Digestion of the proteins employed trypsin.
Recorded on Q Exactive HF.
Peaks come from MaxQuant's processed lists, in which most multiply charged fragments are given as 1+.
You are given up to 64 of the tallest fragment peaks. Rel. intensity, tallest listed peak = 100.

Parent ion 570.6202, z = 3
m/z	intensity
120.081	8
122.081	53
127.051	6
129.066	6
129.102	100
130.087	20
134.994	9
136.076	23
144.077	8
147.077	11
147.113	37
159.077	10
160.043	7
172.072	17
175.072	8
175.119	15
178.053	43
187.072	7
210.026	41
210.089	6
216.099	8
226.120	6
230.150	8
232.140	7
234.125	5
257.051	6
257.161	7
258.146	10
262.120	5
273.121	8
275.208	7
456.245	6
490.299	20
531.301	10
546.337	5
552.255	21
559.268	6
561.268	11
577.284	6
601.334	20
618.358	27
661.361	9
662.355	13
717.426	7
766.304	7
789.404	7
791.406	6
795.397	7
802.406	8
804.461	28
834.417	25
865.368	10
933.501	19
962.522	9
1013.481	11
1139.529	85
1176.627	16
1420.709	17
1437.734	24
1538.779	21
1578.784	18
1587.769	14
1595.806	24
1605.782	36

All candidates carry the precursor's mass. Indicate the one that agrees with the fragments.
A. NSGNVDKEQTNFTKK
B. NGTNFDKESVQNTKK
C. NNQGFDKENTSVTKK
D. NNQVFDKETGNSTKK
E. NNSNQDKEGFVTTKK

Answer: B, NGTNFDKESVQNTKK. b and y ion matches: 3 for A, 15 for B, 3 for C, 3 for D and 3 for E.

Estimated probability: 0.99
Matched peaks:
120.081 → F immonium
129.102 → y1-H2O
130.087 → y1-NH3
144.077 → a2
147.113 → y1
172.072 → b2
273.121 → b3
275.208 → y2
490.299 → y4
531.301 → y9^2
601.334 → y5-NH3
618.358 → y5
662.355 → y11^2
717.426 → y6
789.404 → y14-H2O^2
804.461 → y7
933.501 → y8
1176.627 → y10
1420.709 → y12-NH3
1437.734 → y12
1538.779 → y13
1578.784 → y14-NH3
1595.806 → y14